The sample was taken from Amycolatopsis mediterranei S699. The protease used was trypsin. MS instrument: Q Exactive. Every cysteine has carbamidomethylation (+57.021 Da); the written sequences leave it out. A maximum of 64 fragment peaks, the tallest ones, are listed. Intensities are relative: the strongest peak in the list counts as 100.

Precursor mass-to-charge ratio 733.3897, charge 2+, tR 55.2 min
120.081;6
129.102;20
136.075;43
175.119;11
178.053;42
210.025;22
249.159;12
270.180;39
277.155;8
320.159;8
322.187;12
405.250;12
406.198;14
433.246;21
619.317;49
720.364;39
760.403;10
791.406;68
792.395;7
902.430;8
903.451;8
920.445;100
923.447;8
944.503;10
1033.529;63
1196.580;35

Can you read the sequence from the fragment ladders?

With m/z 733.3897 and charge 2+, the precursor has a neutral mass of 1464.765 Da.

For the y series, read from the C-terminus and start from water plus a proton (19.018):
y1 175.119: +156.101 = R
y2 322.187: +147.068 = F
y? 619.317: +297.130 = unidentified residues
y? 720.364: +101.047 = T
y? 791.406: +71.042 = A
y? 920.445: +129.039 = E
y? 1033.529: +113.084 = L/I
y? 1196.580: +163.051 = Y
From the end of the y ladder to the whole peptide (MH+): 269.19 = a gap (could be L/I + R, in either order)

b ions: N-terminus first, starting mass one proton (1.007):
b? 270.180: +269.173 = a gap (could be L/I + R, in either order)
b? 433.246: +163.066 = Y
b? 944.503: +511.257 = unidentified residues

Given the precursor mass, the b ion at 944.503 and the y ion at 619.317 break bonds that are 97.04 apart: P
Given the precursor mass, the b ion at 944.503 and the y ion at 322.187 break bonds that are 200.09 apart: a gap (could be A + E, in either order)

Combined: [gap 269.173]YLEATP[gap 200.09]FR. These steps give only the mass of each gap. Any L could be I.

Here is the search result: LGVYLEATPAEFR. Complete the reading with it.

269.173 Da is LGV, whose residues add up to 269.174.
200.09 Da is AE, whose residues add up to 200.080.
Whole peptide: calculated 1464.761 Da, measured 1464.765.

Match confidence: high, 99%
Peak identities: 120.081 is immonium F, 136.075 is immonium Y, 175.119 is y1, 249.159 is internal YL-CO, 270.180 is b3, 277.155 is internal YL, 320.159 is internal GVY, 322.187 is y2, 405.250 is a4, 406.198 is internal YLE, 433.246 is b4, 619.317 is y5, 720.364 is y6, 791.406 is y7, 902.430 is y8-H2O, 920.445 is y8, 944.503 is b9, 1033.529 is y9, 1196.580 is y10